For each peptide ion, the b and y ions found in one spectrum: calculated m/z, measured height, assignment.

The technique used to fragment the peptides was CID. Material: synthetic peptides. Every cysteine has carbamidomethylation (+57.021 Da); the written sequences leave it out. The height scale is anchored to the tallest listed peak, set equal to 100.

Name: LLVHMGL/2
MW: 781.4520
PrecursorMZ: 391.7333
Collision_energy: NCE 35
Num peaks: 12
132.10 1 y1
189.12 2 y2
227.18 34 b2
320.16 4 y3
326.24 3 b3
335.19 2 y6²⁺
457.22 5 y4
463.30 4 b4
556.29 100 y5
594.34 3 b5
651.36 5 b6
669.38 11 y6

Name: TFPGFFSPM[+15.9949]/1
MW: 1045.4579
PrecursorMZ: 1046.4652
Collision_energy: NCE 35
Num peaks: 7
350.14 3 y3
497.21 2 y4
550.27 1 b5
697.33 7 b6
784.37 21 b7
798.35 100 y7
881.42 5 b8

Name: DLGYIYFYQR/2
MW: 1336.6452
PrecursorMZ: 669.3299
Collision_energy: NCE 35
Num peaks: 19
229.12 6 b2
286.14 13 b3
303.18 4 y2
445.23 2 y6²⁺
449.20 33 b4
466.24 17 y3
526.76 3 y7²⁺
555.27 10 y8²⁺
562.29 53 b5
611.82 6 y9²⁺
613.31 37 y4
725.35 17 b6
776.37 100 y5
872.42 15 b7
889.46 71 y6
1035.48 6 b8
1052.52 6 y7
1109.54 20 y8
1163.54 7 b9

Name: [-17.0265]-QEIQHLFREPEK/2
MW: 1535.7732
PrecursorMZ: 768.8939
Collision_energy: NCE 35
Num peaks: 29
241.08 4 b2
276.16 3 y2
354.17 7 b3
373.21 32 y3
403.21 4 y6²⁺
440.22 1 b7²⁺
459.76 6 y7²⁺
482.22 5 b4
502.25 7 y4
518.27 6 b8²⁺
528.29 39 y8²⁺
582.79 29 b9²⁺
592.31 18 y9²⁺
619.28 76 b5
631.32 21 b10²⁺
648.86 25 y10²⁺
658.35 53 y5
695.84 95 b11²⁺
713.38 4 y11²⁺
732.37 63 b6
805.42 100 y6
879.44 33 b7
918.50 65 y7
1035.54 26 b8
1055.56 41 y8
1164.58 83 b9
1183.62 2 y9
1261.63 3 b10
1390.68 13 b11

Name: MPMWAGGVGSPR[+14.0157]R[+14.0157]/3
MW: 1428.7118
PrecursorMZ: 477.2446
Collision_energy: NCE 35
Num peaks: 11
229.10 8 b2
360.14 12 b3
378.73 3 y7²⁺
407.24 29 y8²⁺
442.76 65 y9²⁺
456.30 3 y3
535.80 80 y10²⁺
546.22 5 b4
601.32 98 y11²⁺
617.26 5 b5
649.84 100 y12²⁺

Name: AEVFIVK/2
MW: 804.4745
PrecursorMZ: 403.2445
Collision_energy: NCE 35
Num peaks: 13
147.11 3 y1
201.09 46 b2
246.18 4 y2
300.16 7 b3
303.20 1 y5²⁺
359.27 5 y3
367.73 1 y6²⁺
447.22 2 b4
506.33 23 y4
560.31 3 b5
605.40 100 y5
659.38 5 b6
734.44 4 y6

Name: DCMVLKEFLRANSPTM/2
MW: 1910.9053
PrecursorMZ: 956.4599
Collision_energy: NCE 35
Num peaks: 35
276.06 5 b2
348.16 12 y3
407.11 24 b3
435.19 7 y4
506.17 19 b4
518.77 2 y9²⁺
549.23 1 y5
619.26 15 b5
620.27 8 y6
646.83 1 b10²⁺
647.33 4 y11²⁺
682.35 2 b11²⁺
703.88 9 y12²⁺
739.37 14 b12²⁺
747.35 3 b6
753.41 7 y13²⁺
776.37 35 y7
782.88 17 b13²⁺
818.93 7 y14²⁺
831.41 5 b14²⁺
876.40 17 b7
881.93 23 b15²⁺
889.46 25 y8
898.95 100 y15²⁺
1023.46 7 b8
1036.52 45 y9
1136.55 9 b9
1165.57 70 y10
1292.65 17 b10
1293.66 58 y11
1363.69 10 b11
1406.75 31 y12
1477.73 13 b12
1505.81 5 y13
1564.76 13 b13

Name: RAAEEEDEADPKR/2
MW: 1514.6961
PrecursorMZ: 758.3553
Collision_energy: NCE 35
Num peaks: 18
400.27 60 y3
401.17 7 b7²⁺
428.23 4 b4
557.27 1 b5
586.33 3 y5
609.27 2 y10²⁺
680.30 2 y12²⁺
686.31 5 b6
715.37 13 y6
801.34 13 b7
930.38 5 b8
959.44 2 y8
1001.42 1 b9
1088.49 3 y9
1116.44 100 b10
1288.57 1 y11
1341.59 8 b12
1359.60 1 y12

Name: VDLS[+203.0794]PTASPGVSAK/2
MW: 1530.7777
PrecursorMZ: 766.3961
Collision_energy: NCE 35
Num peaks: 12
305.18 6 y3
328.19 5 b3
457.75 15 y10²⁺
558.32 29 y6
602.81 2 y11²⁺
618.30 3 b4
645.36 18 y7
659.35 7 y12²⁺
716.39 5 y8
817.44 1 y9
914.49 100 y10
1204.61 3 y11